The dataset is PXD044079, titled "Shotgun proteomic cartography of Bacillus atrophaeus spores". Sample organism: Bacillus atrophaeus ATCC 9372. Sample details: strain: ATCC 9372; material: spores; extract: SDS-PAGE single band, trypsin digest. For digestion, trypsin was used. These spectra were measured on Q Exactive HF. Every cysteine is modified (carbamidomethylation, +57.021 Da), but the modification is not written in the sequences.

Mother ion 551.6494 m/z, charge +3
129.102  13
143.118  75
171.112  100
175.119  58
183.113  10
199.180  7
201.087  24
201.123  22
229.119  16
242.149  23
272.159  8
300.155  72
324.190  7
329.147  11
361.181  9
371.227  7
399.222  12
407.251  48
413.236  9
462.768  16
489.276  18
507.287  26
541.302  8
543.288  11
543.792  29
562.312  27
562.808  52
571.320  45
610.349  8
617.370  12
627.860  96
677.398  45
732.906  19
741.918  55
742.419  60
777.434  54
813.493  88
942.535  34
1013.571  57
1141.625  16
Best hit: VAEVLQAEPVKKADR (very strong, 99%)
Modified residues: none
Calculated mass: 1651.9257 Da
Protein: Methionine--tRNA ligase (metG, A0ABM5M3D2)
Protein positions: 572-586
Protein's organism: Bacillus atrophaeus
Observed mass: 1651.926 Da
Residues whose order the peaks leave open: P9-V10, A13-D14
Labelled peaks: 143.118 a2+; 171.112 b2+; 175.119 y1+; 201.087 AE internal; 201.123 EV-CO internal; 229.119 EV internal; 242.149 LQ internal; 272.159 a3+; 300.155 b3+; 329.147 QAE internal; 361.181 y3+; 371.227 a4+; 399.222 b4+; 407.251 y7++; 413.236 AEVL internal; 462.768 y8-H2O++; 489.276 y4+; 507.287 y9++; 562.312 y10-H2O++; 562.808 y10-NH3++; 571.320 y10++; 617.370 y5+; 627.860 y11++; 677.398 y12++; 732.906 y13-H2O++; 741.918 y13++; 742.419 y13++ M+1; 777.434 y14++; 813.493 y7+; 942.535 y8+; 1013.571 y9+; 1141.625 y10+